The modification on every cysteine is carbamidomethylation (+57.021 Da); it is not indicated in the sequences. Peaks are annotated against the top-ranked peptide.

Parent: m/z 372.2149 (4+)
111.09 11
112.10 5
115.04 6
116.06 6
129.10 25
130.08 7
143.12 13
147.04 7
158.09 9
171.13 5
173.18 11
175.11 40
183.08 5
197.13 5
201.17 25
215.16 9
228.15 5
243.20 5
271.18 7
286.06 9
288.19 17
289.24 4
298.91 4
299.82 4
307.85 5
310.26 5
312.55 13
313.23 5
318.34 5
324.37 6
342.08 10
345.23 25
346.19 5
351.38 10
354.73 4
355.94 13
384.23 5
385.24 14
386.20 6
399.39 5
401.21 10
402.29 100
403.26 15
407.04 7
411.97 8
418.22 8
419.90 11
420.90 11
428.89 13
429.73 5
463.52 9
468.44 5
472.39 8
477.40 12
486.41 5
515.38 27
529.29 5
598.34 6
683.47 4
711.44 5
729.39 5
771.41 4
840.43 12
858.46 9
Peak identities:
* 158.09 = y1-NH3
* 173.18 = y3²⁺
* 175.11 = y1
* 201.17 = b3²⁺
* 271.18 = y2-NH3
* 286.06 = b2
* 288.19 = y2
* 345.23 = y3
* 385.24 = y4-NH3
* 401.21 = b3
* 402.29 = y4
* 403.26 = y4 isotope
* 477.40 = b8-H2O²⁺
* 486.41 = b8²⁺
* 515.38 = y5
* 529.29 = b4
* 771.41 = b6
First choice: ERDKLELSLGGIR - 0.98
PTMs: none
Monoisotopic mass: 1484.8311 Da
Precursor mass error: -0.4 ppm
Backbone bonds with an ion: 9 of 12

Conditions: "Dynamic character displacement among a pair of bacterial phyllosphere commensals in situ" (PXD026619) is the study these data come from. Organisms in this study: Rhizobium sp. Leaf68 and Sphingomonas sp. Leaf257. Cell pellets lysed in urea with sonication, reduced, alkylated, trypsin digested, C18 desalted; analysed by nanoUPLC on Orbitrap Fusion Tribrid, 3% ACN/0.1% FA resolubilization. Digestion of the proteins employed trypsin. The instrument in this experiment was Orbitrap Fusion; ions were fragmented by HCD. Fragment m/z values are accurate only to about 0.5.